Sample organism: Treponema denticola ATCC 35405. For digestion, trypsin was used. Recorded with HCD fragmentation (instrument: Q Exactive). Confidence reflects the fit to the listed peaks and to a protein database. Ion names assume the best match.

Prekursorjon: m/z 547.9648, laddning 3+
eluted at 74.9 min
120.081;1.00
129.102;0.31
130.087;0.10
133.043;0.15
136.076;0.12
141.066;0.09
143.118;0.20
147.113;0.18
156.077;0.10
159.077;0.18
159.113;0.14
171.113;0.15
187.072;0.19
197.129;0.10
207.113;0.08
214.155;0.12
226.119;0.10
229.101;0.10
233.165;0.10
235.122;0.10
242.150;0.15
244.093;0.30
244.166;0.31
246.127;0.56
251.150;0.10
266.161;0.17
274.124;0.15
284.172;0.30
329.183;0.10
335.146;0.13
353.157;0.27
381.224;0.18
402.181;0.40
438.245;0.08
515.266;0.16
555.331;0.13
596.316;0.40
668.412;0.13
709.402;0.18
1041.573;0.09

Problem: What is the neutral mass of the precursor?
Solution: 1640.873 Da. Working: subtract the proton mass 1.00728 from the m/z, then multiply by 3.

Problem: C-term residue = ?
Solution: K, that is, lysine.

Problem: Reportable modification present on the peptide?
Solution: Yes. To be listed: carbamidomethylation on C1.

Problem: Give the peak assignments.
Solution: 147.113 -> y1; 244.166 -> y2; 381.224 -> y3; 596.316 -> y5; 709.402 -> y6; 274.124 -> b2; 402.181 -> b3; 515.266 -> b4; 129.102 -> y1-H2O; 130.087 -> y1-NH3; 133.043 -> a1; 246.127 -> a2; 141.066 -> internal TG-H2O; 159.077 -> internal TG; 214.155 -> internal LQ-CO; 242.150 -> internal LQ; 329.183 -> internal ISQ; 335.146 -> internal SQH-H2O; 353.157 -> internal SQH; 120.081 -> F immonium

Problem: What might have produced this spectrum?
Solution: C[+57.0215]LQLLTGFISQHPK, probability 99%

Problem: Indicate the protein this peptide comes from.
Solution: Cyclic nucleotide-binding protein (TDE_2617, Q73JF8), residues 263 to 276.

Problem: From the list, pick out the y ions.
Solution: y1, y2, y3, y5 and y6.